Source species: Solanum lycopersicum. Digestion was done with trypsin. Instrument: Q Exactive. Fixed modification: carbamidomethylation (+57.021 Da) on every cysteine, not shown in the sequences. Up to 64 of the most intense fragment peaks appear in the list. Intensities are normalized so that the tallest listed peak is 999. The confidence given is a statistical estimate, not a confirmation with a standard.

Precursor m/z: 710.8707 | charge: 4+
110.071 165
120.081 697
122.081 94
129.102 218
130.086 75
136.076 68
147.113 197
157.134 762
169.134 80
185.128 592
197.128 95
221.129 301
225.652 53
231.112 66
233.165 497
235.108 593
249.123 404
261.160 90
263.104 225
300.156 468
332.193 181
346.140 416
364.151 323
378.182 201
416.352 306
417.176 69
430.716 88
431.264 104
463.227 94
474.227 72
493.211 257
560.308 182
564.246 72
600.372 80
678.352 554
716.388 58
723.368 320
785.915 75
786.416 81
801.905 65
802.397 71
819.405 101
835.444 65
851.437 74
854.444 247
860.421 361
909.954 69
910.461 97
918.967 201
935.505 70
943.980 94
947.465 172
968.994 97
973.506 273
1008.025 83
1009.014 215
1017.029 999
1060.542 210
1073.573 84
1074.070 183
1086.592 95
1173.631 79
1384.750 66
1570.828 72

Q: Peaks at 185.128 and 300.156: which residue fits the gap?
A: Between the peaks lies a gap of 115.028, matching aspartate (D), for which the residue mass is 115.027.

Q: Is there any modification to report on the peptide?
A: Nope.

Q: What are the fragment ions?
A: [(147.113, "y1 +K"), (332.193, "y3 +GQ"), (431.264, "y4 +V"), (560.308, "y5 +E"), (723.368, "y6 +Y"), (860.421, "y7 +H"), (430.716, "y7^2"), (973.506, "y8 +L"), (1086.592, "y9 +I"), (1384.750, "y12 +GLQ"), (1570.828, "y14 +GE"), (785.915, "y14^2"), (854.444, "y15^2 +H"), (918.967, "y16^2 +E"), (1017.029, "y18^2 +PV"), (678.352, "y18^3"), (1073.573, "y19^2 +I"), (185.128, "b2 +IA"), (300.156, "b3 +D"), (129.102, "y1-H2O"), (130.086, "y1-NH3"), (909.954, "y16-H2O^2"), (910.461, "y16-NH3^2"), (1008.025, "y18-H2O^2"), (157.134, "a2"), (169.134, "int PV-CO"), (197.128, "int PV"), (221.129, "int FT-CO"), (231.112, "int FT-H2O"), (233.165, "int FI-CO"), (235.108, "int DF-CO"), (249.123, "int FT"), (261.160, "int FI"), (263.104, "int DF"), (346.140, "int DFT-H2O"), (364.151, "int DFT"), (463.227, "int PVEH"), (110.071, "imm(H)"), (120.081, "imm(F)"), (136.076, "imm(Y)"), (786.416, "y14^2 13C"), (1074.070, "y19^2 13C")]

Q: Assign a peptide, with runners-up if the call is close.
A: IADFTFIPVEHGEGLQILHYEVGQK (99%)

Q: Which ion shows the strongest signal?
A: At m/z 1017.029: y18^2, corresponding to the last 18 residues (PVEHGEGLQILHYEVGQK), charge 2+.